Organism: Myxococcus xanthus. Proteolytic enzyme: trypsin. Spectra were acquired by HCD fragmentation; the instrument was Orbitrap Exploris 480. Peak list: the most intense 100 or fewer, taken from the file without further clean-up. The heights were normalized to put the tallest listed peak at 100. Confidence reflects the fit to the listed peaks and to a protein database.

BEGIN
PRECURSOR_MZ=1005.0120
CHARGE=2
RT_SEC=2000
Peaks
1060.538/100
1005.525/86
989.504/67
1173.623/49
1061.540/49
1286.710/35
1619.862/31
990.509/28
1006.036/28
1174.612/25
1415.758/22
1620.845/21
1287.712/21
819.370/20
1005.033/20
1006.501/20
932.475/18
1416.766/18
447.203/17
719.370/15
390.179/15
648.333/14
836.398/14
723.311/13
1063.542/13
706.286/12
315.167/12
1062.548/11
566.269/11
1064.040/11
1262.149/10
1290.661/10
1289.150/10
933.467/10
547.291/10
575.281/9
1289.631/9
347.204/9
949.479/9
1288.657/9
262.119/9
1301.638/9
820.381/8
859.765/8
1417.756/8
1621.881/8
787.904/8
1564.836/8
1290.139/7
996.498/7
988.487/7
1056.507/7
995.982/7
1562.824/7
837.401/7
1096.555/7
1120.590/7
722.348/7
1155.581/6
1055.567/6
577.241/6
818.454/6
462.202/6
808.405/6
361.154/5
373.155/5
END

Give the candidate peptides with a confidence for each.
- NFQGFELIAGNVATAEATR (prob. 0.99)

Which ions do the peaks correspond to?
m/z 347.20: y3
m/z 547.29: y5
m/z 648.33: y6
m/z 719.37: y7
m/z 932.48: y9
m/z 989.50: y10
m/z 1060.54: y11
m/z 1173.62: y12
m/z 1286.71: y13
m/z 1415.76: y14
m/z 1562.82: y15
m/z 1619.86: y16
m/z 262.12: b2
m/z 390.18: b3
m/z 447.20: b4
m/z 723.31: b6
m/z 836.40: b7
m/z 949.48: b8
m/z 1290.66: b12
m/z 373.16: b3-NH3
m/z 577.24: b5-NH3
m/z 706.29: b6-NH3
m/z 819.37: b7-NH3
m/z 808.41: a7
m/z 996.50: parent-NH3++
m/z 462.20: QGFE internal
m/z 820.38: b7-NH3 isotope
m/z 837.40: b7 isotope
m/z 990.51: y10 isotope
m/z 1061.54: y11 isotope
m/z 1062.55: y11 2nd isotope
m/z 1287.71: y13 isotope
m/z 1416.77: y14 isotope